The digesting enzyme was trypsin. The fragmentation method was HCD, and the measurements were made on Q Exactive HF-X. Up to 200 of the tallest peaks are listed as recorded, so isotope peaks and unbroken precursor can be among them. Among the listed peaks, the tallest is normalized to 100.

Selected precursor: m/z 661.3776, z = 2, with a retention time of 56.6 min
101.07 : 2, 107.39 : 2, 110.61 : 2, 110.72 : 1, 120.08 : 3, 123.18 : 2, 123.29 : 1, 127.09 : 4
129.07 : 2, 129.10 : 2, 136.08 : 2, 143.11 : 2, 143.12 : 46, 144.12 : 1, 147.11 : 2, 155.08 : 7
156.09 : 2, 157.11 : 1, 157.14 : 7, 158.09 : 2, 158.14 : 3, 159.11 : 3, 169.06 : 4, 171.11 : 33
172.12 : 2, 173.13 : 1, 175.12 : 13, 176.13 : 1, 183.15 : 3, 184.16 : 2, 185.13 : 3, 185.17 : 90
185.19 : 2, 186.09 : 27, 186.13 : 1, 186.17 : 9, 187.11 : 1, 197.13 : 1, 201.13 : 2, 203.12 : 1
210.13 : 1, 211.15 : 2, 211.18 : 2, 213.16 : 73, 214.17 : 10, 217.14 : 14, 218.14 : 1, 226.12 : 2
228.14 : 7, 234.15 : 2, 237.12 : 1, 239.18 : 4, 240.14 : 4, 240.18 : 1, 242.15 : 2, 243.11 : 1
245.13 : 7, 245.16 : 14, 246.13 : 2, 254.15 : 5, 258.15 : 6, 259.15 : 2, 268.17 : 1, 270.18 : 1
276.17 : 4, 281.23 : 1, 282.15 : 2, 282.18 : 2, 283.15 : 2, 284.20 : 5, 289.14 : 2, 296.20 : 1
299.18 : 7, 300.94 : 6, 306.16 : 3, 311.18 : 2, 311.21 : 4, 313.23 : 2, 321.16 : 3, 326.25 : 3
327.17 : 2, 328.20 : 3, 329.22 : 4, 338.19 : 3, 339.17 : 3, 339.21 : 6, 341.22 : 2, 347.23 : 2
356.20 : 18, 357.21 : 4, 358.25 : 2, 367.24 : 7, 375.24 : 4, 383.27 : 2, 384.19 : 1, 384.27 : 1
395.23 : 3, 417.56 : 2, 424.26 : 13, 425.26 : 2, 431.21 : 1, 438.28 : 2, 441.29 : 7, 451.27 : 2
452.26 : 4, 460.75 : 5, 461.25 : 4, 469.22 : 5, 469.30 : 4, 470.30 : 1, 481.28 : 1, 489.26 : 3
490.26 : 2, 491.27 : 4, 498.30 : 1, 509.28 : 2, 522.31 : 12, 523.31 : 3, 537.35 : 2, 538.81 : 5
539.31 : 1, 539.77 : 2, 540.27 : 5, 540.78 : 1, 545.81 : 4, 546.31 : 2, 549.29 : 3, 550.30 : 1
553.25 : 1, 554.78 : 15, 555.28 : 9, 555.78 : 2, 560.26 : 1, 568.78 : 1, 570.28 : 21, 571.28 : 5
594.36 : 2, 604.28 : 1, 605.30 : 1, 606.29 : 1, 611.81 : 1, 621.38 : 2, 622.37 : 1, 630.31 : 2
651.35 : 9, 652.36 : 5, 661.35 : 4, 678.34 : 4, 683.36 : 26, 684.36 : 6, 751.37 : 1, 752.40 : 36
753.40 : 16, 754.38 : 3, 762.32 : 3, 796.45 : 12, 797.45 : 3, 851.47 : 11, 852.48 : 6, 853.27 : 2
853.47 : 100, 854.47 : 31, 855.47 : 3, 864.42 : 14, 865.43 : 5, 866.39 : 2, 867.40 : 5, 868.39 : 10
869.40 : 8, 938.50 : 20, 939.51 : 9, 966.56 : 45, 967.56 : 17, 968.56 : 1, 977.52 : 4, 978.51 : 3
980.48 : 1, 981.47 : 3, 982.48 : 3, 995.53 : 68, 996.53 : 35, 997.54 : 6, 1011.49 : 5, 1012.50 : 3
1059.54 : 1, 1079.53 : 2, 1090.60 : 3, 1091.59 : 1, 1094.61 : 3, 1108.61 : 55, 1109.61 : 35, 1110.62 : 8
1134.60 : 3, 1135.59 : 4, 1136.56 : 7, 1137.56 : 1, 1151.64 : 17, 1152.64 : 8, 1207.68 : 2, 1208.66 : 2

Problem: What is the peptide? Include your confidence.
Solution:
#1 GIGQIGLITYMR | near certain, 99%

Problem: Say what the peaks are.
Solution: 101.07 is imm(Q), 136.08 is imm(Y), 143.12 is a2+, 144.12 is a2+ iso1, 157.11 is y1-H2O+, 158.09 is y1-NH3+, 171.11 is b2+, 172.12 is b2+ iso1, 175.12 is y1+, 176.13 is y1+ iso1, 210.13 is b3-H2O+, 228.14 is b3+, 284.20 is internal-IGL, 289.14 is y2-NH3+, 299.18 is internal-IGQ, 306.16 is y2+, 328.20 is a4+, 338.19 is b4-H2O+, 339.17 is b4-NH3+, 356.20 is b4+, 451.27 is b5-H2O+, 452.26 is b5-NH3+, 509.28 is b6-NH3+, 538.81 is y9-H2O++, 539.31 is y9-H2O++ iso1, 553.25 is y4-NH3+, 570.28 is y4+, 571.28 is y4+ iso1, 621.38 is b7-H2O+, 683.36 is y5+, 684.36 is y5+ iso1, 796.45 is y6+, 797.45 is y6+ iso1, 853.47 is y7+, 854.47 is y7+ iso1, 855.47 is y7+ iso2, 966.56 is y8+, 967.56 is y8+ iso1, 968.56 is y8+ iso2, 1094.61 is y9+, 1134.60 is y10-NH3+, 1151.64 is y10+, 1152.64 is y10+ iso1
Likely also present: LVIGSVTEFVTR (2+, m/z 660.89): 213.16 is b2+, 276.17 is y2+, 326.25 is b3+, 375.24 is y3+, 383.27 is b4+, 522.31 is y4+, 651.35 is y5+, 752.40 is y6+, 851.47 is y7+, 938.50 is y8+, 995.53 is y9+, 1108.61 is y10+, 1207.68 is y11+